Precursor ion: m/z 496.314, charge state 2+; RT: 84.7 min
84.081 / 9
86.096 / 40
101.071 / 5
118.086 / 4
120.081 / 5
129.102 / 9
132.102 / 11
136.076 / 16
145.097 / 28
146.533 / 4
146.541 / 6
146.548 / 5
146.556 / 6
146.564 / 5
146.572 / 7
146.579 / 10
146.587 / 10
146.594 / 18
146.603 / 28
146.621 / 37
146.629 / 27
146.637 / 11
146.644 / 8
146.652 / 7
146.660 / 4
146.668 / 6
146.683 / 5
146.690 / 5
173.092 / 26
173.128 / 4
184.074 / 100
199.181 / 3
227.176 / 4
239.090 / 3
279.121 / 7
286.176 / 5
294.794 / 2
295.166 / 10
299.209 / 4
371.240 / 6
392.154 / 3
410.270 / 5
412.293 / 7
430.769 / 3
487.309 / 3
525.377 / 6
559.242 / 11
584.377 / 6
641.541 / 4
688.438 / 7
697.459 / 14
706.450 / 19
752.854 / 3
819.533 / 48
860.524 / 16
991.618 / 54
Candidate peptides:
1) TALGKLLYL, almost certain
Mods: none
Formula: C48H82N10O12
Explained intensity: 45%
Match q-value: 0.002
Source protein: Polyamine deacetylase HDAC10 (HDAC10, Q969S8)
Protein's organism: Homo sapiens
Neutral mass: 990.613 Da
Labelled peaks: 991.618 precursor+ | 819.533 y7+ | 86.096 immonium L/I | 145.097 a2+ | 173.092 b2+ | 706.450 y6+ | 860.524 b8+ | 136.076 immonium Y | 697.459 b7+ | 132.102 y1+ | 295.166 y2+ | 84.081 immonium K-NH3 | 412.293 int. LGKL | 584.377 b6+ | 410.270 y7++ | 286.176 b3+ | 299.209 int. LGK | 487.309 precursor-H2O++ | 430.769 b8++

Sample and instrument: Sample: Homo sapiens. Sample conditions: run type: fraction series; strain: SK-N-MC expressing HLA-A*02:01; material: cells; health: Ewing sarcoma; treatment: untreated; extract: HLA class I peptides (bb7.2 immunoprecipitation); fraction: 7. Protease digestion: not performed. Source instrument: Orbitrap Fusion.